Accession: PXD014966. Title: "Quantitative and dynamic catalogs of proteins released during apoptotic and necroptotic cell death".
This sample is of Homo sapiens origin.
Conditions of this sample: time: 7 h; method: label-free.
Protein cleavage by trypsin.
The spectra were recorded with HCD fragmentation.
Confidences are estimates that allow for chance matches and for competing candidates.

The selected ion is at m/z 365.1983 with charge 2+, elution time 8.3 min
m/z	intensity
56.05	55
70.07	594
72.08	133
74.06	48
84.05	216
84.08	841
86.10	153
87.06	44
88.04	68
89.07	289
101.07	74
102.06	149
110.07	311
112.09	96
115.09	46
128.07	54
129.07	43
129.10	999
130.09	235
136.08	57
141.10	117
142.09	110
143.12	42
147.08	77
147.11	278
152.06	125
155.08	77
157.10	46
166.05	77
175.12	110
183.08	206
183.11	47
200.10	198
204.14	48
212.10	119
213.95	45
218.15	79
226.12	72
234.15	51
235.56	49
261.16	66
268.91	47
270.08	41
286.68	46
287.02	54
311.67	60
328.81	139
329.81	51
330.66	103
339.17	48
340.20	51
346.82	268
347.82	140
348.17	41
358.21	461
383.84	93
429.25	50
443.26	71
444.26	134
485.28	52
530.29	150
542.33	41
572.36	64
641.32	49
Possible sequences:
1. AQTAPNK | 98%
Chemical formula: C30H52N10O11 | Precursor mass error: +0.5 ppm | Backbone bonds with an ion: 5 of 6 | Protein match: Alanine--tRNA ligase, cytoplasmic (AARS1, P49588) | Protein positions: 783-789 | Neutral mass: 728.382 Da | Residues whose order the peaks leave open: A1-Q2
Peak identities: 129.10 is y1-H2O, 84.08 is Imm-K-NH3, 70.07 is Imm-P, 358.21 is y3, 147.11 is y1, 130.09 is y1-NH3, 84.05 is Imm-Q-NH3, 183.08 is b2-NH3, 200.10 is b2, 530.29 is y5, 101.07 is Imm-Q, 261.16 is y2, 340.20 is y3-H2O, 429.25 is y4, 641.32 is y6-NH3, 74.06 is Imm-T, 87.06 is Imm-N